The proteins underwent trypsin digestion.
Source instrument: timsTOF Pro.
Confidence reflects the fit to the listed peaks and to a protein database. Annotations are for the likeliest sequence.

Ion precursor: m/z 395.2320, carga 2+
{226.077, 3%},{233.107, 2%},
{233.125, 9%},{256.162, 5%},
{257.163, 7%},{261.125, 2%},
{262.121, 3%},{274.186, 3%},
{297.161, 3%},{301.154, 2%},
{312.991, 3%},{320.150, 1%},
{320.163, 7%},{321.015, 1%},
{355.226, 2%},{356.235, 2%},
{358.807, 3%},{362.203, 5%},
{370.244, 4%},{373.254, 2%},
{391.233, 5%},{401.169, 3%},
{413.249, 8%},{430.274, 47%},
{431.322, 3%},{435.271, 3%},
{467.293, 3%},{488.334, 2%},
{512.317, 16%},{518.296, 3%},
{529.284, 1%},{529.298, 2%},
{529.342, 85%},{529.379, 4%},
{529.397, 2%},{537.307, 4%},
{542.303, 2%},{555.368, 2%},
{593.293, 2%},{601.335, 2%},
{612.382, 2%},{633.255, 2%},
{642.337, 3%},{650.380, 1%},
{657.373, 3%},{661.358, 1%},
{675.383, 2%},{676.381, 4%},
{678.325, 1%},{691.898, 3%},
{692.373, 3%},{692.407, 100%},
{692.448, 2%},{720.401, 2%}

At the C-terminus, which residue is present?
Residue: arginine (R).

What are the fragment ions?
274.19 -> y2 +VR, 373.25 -> y3 +V, 430.27 -> y4 +G, 529.34 -> y5 +V, 692.41 -> y6 +Y, 261.13 -> b2 +PY, 257.16 -> y2-NH3, 413.25 -> y4-NH3, 512.32 -> y5-NH3, 675.38 -> y6-NH3, 233.13 -> a2, 256.16 -> internal VGV

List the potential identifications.
PYVGVVR - 0.99

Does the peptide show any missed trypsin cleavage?
None.

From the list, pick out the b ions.
b2.

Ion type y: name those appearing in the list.
y2, y3, y4, y5 and y6.

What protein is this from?
Copper resistance protein B (CCNA_01016, A0A0H3C699), residues 269 to 275.